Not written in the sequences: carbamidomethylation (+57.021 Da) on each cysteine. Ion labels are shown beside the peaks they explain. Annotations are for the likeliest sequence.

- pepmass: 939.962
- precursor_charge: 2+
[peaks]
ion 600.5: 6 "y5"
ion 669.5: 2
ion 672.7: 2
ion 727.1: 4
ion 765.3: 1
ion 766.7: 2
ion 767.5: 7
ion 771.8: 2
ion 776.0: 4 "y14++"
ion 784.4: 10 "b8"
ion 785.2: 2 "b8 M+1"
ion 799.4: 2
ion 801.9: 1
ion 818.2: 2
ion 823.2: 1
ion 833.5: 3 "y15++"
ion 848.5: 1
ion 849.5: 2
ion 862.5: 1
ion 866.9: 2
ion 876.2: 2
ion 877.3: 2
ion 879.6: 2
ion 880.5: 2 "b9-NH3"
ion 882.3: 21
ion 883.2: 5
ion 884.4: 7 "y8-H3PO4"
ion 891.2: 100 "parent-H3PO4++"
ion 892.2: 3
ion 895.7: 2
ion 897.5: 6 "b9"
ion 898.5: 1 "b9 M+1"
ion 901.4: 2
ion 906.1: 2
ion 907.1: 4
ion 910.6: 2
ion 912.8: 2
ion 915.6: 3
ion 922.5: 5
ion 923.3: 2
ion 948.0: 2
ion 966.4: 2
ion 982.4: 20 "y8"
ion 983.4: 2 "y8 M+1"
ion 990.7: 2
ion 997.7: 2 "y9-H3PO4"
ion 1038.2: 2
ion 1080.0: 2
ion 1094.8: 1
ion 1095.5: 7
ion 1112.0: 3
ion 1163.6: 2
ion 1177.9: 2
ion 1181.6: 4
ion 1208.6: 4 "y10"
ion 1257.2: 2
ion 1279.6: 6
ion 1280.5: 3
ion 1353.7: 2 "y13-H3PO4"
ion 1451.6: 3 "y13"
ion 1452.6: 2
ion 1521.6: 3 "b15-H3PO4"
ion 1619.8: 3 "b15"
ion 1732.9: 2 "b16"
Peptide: NVDVGDALISQS(ph)PKDLK 95%
PTMs: phosphorylation on S12
Elemental formula: C77H132N21O31P
Share of listed intensity explained: 58%
Measured neutral mass: 1877.909 Da
Stretches of unproven order: N1-V2, G5-A7, S10-S12, P13-D15

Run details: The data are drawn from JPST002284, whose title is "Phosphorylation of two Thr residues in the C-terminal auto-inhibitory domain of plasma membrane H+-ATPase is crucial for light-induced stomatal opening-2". The sample derives from Arabidopsis thaliana. Sample details: material: guard cell protoplasts; extract: phosphopeptide enrichment (HAMMOC titania). Proteolysis: trypsin. Measured on LTQ Orbitrap. Expect fragment mass errors of up to 0.5 m/z.